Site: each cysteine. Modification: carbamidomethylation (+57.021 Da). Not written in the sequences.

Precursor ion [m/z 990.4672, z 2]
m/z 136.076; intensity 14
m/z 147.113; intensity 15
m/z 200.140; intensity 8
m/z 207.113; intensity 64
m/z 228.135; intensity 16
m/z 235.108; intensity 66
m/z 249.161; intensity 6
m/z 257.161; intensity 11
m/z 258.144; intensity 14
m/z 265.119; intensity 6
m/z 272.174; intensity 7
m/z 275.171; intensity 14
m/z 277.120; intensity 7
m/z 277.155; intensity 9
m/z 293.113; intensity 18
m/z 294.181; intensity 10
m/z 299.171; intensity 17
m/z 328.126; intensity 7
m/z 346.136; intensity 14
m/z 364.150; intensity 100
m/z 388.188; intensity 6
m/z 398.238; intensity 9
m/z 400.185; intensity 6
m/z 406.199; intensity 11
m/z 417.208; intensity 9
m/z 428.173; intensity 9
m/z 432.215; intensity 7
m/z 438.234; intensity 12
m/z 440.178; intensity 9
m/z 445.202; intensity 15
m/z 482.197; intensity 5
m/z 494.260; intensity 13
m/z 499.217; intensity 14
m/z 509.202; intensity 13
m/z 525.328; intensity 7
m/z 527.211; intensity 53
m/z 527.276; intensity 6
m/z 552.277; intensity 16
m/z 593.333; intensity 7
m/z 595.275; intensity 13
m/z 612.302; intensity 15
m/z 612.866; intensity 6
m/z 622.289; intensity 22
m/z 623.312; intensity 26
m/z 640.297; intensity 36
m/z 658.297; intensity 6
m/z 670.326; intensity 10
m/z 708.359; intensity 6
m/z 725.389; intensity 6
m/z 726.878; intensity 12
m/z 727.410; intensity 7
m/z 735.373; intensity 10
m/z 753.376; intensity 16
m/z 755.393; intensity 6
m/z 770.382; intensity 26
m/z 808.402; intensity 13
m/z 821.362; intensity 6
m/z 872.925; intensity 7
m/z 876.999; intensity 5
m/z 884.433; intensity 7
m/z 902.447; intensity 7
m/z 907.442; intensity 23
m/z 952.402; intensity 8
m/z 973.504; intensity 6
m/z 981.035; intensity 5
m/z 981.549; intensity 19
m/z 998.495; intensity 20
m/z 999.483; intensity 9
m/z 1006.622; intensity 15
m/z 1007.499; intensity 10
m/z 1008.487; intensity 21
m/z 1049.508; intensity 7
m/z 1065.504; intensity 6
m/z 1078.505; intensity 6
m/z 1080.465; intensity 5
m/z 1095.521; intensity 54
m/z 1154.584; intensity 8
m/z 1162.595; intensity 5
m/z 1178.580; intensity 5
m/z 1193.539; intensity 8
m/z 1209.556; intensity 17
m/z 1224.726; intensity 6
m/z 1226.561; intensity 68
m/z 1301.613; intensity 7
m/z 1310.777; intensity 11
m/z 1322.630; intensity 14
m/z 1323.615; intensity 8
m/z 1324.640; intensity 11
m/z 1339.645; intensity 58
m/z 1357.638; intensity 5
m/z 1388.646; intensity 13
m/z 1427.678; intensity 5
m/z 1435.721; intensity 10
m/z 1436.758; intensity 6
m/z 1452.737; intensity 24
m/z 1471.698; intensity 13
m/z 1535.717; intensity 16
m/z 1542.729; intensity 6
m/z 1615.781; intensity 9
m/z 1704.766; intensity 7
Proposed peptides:
1) SFEYLLMSTHFANYQK with an M+1 precursor [90%]
Calculated monoisotopic mass: 1977.9295 Da
Matched intensity: 67%
Neutral mass: 1978.920 Da (M+1 peak)
Interpreted peaks:
147.113: y1
275.171: y2
438.234: y3
552.277: y4
623.312: y5
770.382: y6
907.442: y7
1008.487: y8
1095.521: y9
1226.561: y10
1339.645: y11
670.326: y11(2+)
1452.737: y12
1615.781: y13
808.402: y13(2+)
872.925: y14(2+)
235.108: b2
364.150: b3
527.211: b4
640.297: b5
753.376: b6
1209.556: b10
1427.678: b12
1704.766: b14
257.161: y2-H2O
258.144: y2-NH3
1078.505: y9-NH3
1322.630: y11-NH3
346.136: b3-H2O
509.202: b4-H2O
622.289: b5-H2O
735.373: b6-H2O
207.113: a2
499.217: a4
612.302: a5
725.389: a6
249.161: int(YL-CO)
265.119: int(EY-CO)
277.120: int(FE)
277.155: int(YL)
293.113: int(EY)
388.188: int(EYL-H2O)
406.199: int(EYL)
440.178: int(FEY)
136.076: imm Y
Apparently also in the isolation window: NIAVEVEFAPVVSVPRPR/2 at m/z 990.06, with b2 228.135, y2 272.174, b3 299.171, b4 398.238, y4 525.328, b7 755.393, b9 973.504, y11 1224.726

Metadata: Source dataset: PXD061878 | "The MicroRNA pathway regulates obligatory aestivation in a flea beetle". The analysed material came from Psylliodes chrysocephalus. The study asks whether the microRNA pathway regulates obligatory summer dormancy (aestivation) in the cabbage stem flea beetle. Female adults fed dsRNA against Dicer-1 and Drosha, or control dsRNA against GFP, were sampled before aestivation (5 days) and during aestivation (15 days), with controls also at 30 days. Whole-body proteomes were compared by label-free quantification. Sample details: material: whole body, adult females (pool of 4). Proteins were proteolysed with trypsin. Instrument: Q Exactive (fragmentation by HCD).